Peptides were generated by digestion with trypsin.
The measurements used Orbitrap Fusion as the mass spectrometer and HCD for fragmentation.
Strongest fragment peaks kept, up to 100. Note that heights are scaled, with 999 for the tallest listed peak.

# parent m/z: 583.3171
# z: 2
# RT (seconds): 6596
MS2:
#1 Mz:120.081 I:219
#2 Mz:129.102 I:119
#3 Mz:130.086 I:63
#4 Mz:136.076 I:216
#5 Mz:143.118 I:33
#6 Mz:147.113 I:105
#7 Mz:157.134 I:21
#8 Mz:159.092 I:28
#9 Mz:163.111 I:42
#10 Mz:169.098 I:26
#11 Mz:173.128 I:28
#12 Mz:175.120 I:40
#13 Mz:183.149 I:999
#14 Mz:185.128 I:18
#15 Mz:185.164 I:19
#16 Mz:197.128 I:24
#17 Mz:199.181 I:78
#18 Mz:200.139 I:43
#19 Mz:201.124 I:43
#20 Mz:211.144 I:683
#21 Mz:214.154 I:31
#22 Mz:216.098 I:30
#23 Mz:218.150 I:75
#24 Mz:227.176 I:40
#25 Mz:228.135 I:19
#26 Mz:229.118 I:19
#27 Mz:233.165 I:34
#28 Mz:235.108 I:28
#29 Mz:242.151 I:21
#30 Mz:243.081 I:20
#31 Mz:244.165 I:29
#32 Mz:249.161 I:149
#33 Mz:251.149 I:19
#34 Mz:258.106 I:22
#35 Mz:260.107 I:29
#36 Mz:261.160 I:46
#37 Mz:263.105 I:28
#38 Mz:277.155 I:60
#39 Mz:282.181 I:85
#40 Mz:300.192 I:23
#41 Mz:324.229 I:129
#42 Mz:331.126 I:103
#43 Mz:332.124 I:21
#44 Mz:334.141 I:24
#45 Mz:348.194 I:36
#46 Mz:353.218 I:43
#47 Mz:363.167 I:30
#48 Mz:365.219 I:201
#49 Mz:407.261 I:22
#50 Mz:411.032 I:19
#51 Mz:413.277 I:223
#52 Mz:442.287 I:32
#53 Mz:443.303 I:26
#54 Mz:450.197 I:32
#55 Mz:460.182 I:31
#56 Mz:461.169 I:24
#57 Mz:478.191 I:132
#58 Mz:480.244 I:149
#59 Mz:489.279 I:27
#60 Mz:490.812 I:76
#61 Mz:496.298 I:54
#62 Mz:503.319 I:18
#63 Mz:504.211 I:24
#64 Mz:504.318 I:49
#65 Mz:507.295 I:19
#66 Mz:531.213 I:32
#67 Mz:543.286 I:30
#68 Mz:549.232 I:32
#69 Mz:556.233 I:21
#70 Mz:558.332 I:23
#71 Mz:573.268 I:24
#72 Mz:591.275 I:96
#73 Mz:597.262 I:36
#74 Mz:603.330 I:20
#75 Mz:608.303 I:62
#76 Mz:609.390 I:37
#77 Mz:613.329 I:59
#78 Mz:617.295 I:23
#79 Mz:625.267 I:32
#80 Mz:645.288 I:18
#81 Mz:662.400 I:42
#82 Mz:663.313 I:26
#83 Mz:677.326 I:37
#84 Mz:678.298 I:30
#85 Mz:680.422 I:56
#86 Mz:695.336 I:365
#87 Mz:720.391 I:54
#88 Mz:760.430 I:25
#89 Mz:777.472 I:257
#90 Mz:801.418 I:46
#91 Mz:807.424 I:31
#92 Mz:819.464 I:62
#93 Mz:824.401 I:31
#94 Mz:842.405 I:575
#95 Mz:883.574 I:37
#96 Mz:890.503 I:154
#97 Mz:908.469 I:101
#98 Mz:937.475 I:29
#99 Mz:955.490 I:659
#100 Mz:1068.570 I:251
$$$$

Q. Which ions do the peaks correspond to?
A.
ion	m/z
F immonium	120.081
y1-18	129.102
y1-17	130.086
y1	147.113
a2	183.149
int(LL-28)	199.181
y2-18	200.139
y2-17	201.124
b2	211.144
int(SQ)	216.098
y2	218.150
int(LL)	227.176
int(LF-28)	233.165
int(FS)	235.108
int(LF)	261.160
int(DF)	263.105
b3	324.229
int(SQD)	331.126
int(DFA)	334.141
y3-17	348.194
int(FSQ)	363.167
y3	365.219
int(FSQD)	478.191
y4	480.244
b5	558.332
y5-17	591.275
y5	608.303
y6-18	677.326
y6	695.336
b7	801.418
y7-18	824.401
y7	842.405
y8-18	937.475
y8	955.490
y9	1068.570

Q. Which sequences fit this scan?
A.
- PLLFSQDFAK (confidence 0.99)

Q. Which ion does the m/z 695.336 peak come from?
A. m/z 695.336 is assigned as y6, that is, the last 6 residues (SQDFAK), charge 1+.

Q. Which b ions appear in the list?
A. b2, b3, b5 and b7.